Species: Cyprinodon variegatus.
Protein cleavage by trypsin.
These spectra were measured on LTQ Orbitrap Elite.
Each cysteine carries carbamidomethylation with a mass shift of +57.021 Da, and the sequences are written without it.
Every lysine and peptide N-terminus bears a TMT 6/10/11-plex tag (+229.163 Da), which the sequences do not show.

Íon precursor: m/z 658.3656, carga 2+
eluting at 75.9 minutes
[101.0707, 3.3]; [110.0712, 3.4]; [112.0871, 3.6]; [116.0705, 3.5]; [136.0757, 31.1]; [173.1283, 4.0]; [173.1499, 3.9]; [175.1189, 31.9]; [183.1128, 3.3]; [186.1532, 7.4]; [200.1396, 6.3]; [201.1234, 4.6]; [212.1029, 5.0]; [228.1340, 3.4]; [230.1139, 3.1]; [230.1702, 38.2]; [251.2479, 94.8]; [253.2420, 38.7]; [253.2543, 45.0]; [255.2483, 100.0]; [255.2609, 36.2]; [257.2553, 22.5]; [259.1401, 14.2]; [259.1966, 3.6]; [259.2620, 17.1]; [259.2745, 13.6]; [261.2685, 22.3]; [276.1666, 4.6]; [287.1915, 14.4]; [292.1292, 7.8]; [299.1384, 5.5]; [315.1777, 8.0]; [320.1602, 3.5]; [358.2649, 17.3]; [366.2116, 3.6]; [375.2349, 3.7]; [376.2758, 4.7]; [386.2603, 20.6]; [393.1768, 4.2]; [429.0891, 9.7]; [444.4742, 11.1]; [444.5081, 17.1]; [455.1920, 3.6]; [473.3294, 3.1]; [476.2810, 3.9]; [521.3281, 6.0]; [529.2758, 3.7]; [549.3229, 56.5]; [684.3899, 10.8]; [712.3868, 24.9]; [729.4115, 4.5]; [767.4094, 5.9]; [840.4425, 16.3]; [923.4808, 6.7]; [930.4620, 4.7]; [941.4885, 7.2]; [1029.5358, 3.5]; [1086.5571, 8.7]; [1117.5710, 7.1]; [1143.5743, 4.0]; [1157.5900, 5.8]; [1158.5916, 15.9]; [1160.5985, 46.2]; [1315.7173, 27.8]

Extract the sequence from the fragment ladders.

The precursor at m/z 658.3656, charge 2+, has a neutral mass of 1314.717 Da.

Stepping through the y ions from the C-terminus, beginning from water plus a proton (19.018):
y1 175.1189: +156.1011 = R
y2 276.1666: +101.0477 = T
y3 375.2349: +99.0683 = V
y4 476.2810: +101.0461 = T
y6 767.4094: +291.1284 = a gap that could be Q + Y
y7 930.4620: +163.0526 = Y
y8 1029.5358: +99.0738 = V
The whole peptide (MH+) lies 286.19 above the last y ion, matching G with the terminal +229.16

b ladder, starting at 1.007 for a proton, read from the N-terminus:
b1 287.1915: +286.1842 = G with the terminal +229.16
b2 386.2603: +99.0688 = V
b3 549.3229: +163.0626 = Y
b4 712.3868: +163.0639 = Y
b5 840.4425: +128.0557 = Q
b6 941.4885: +101.0460 = T
Remainder from the last b ion to MH+ minus water: 356.22 = unidentified residues

With a calculated mass of 1314.713 Da, GVYYQTVTR is the matched peptide.

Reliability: near certain, 99%
Labelled peaks: {"549.32": "b3", "230.17": "intact tag", "175.12": "y1", "136.08": "imm. Y", "1315.72": "prec", "712.39": "b4", "386.26": "b2", "358.26": "a2", "840.44": "b5", "287.19": "b1", "259.14": "y2-NH3", "684.39": "a4", "941.49": "b6", "923.48": "b6-H2O", "521.33": "a3", "767.41": "y6", "930.46": "y7", "276.17": "y2", "393.18": "internal YQT", "476.28": "y4", "375.23": "y3", "112.09": "imm. R-NH3", "455.19": "internal YYQ", "259.20": "a1", "1029.54": "y8", "101.07": "imm. Q"}